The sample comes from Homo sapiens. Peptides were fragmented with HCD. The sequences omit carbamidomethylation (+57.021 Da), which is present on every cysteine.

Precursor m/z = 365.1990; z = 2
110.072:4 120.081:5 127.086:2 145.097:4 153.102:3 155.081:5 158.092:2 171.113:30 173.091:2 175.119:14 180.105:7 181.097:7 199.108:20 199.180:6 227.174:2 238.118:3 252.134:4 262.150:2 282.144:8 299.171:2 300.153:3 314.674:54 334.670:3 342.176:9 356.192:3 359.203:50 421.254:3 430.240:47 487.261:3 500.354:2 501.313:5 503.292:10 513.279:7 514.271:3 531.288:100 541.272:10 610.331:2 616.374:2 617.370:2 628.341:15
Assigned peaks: 175.119 y1 +R, 262.150 y2 +S, 359.203 y3 +P, 430.240 y4 +A, 531.288 y5 +T, 628.341 y6 +P, 314.674 y6²⁺, 199.108 b2 +TP, 300.153 b3 +T, 158.092 y1-NH3, 342.176 y3-NH3, 513.279 y5-H2O, 610.331 y6-H2O, 181.097 b2-H2O, 282.144 b3-H2O, 171.113 a2, 356.192 parent-H2O²⁺, 145.097 int TA-CO, 155.081 int TA-H2O, 173.091 int TA
Candidates:
#1 TPTAPSR - very high, 99%
PTMs: none; Formula: C30H52N10O11; Intensity explained: 82%; Bond coverage: 6 of 6; From protein: Protein ITPRID2 (ITPRID2, P28290); Protein positions: 1156-1162; Neutral mass: 728.383 Da; Stretches of unproven order: none